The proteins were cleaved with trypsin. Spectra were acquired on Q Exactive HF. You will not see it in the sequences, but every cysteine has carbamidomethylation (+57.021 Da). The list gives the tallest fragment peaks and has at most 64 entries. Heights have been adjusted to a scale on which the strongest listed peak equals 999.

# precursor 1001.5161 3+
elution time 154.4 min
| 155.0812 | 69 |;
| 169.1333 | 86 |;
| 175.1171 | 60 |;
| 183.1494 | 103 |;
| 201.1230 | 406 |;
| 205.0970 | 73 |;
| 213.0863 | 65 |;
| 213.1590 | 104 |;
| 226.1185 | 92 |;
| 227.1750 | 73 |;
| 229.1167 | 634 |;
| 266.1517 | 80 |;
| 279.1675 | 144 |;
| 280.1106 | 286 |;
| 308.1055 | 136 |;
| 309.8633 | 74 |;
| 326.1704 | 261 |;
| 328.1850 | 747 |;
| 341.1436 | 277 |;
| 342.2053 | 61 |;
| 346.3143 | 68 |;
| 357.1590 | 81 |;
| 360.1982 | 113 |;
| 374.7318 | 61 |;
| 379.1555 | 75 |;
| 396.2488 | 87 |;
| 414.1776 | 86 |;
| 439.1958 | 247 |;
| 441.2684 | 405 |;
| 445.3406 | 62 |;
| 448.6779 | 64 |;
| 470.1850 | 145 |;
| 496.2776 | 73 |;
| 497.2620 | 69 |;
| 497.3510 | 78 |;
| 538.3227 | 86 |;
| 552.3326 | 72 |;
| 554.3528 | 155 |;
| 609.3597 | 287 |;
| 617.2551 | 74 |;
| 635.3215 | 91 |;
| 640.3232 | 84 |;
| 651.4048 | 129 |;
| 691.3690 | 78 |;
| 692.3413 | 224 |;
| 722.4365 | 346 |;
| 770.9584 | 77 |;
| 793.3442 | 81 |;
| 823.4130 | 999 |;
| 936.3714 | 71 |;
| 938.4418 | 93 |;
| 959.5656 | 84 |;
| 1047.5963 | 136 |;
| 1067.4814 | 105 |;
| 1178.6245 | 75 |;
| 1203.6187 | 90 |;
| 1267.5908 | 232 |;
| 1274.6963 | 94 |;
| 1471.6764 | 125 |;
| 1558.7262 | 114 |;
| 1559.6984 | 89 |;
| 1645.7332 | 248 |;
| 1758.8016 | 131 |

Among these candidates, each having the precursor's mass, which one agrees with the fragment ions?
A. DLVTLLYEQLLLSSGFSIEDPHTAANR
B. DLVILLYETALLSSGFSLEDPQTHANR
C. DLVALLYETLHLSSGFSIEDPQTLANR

B. How many b and y ions does each candidate match? 4 for A, 14 for B and 4 for C.

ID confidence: almost certain, 99%
Peak labels: y1 (175.1171), a2 (201.1230), int. GF (205.0970), int. DP (213.0863), int. LV (213.1590), int. PQ (226.1185), int. IL (227.1750), b2 (229.1167), b3 (328.1850), int. DPQ (341.1436), y3 (360.1982), b4 (441.2684), int. EDPQ (470.1850), y4 (497.2620), b5 (554.3528), y7 (823.4130), y8 (938.4418), y9 (1067.4814), y11 (1267.5908), y13 (1471.6764), y14 (1558.7262), y15 (1645.7332), y16 (1758.8016)